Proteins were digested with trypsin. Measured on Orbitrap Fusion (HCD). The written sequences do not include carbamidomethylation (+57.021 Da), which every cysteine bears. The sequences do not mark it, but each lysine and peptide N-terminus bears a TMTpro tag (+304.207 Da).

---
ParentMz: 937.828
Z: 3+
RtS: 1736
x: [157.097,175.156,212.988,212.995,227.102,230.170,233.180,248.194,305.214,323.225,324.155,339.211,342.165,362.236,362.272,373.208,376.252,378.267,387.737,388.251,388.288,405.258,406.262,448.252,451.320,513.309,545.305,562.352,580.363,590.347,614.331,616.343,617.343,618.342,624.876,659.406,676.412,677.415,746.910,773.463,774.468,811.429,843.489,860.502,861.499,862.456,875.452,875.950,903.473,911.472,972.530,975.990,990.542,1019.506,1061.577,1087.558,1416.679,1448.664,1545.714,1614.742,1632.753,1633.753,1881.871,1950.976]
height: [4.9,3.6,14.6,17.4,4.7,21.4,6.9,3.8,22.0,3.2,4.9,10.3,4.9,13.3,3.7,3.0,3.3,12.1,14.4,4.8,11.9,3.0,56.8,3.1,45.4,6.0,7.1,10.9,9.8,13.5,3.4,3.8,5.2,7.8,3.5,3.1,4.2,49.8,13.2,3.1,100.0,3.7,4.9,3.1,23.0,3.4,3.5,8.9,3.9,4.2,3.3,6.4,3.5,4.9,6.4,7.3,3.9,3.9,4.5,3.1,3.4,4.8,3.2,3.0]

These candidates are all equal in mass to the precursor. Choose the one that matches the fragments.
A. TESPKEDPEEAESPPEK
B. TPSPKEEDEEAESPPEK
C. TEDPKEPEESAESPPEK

Candidate B. Ion matches (b and y): 17 for A, 19 for B and 16 for C.

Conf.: 99%
Fragment matches: 451.320 is y1 | 580.363 is y2 | 677.415 is y3 | 339.211 is y3 2+ | 774.468 is y4 | 387.737 is y4 2+ | 861.499 is y5 | 990.542 is y6 | 1061.577 is y7 | 406.262 is b1 | 590.347 is b3 | 624.876 is b6 2+ | 746.910 is b8 2+ | 811.429 is b9 2+ | 875.950 is b10 2+ | 911.472 is b11 2+ | 1950.976 is b12 | 975.990 is b12 2+ | 1019.506 is b13 2+ | 659.406 is y3-H2O | 843.489 is y5-H2O | 972.530 is y6-H2O | 1416.679 is y10-H2O | 1545.714 is y11-H2O | 378.267 is a1 | 562.352 is a3 | 227.102 is internal PE | 324.155 is internal PPE | 903.473 is internal PKEED | 305.214 is tag ion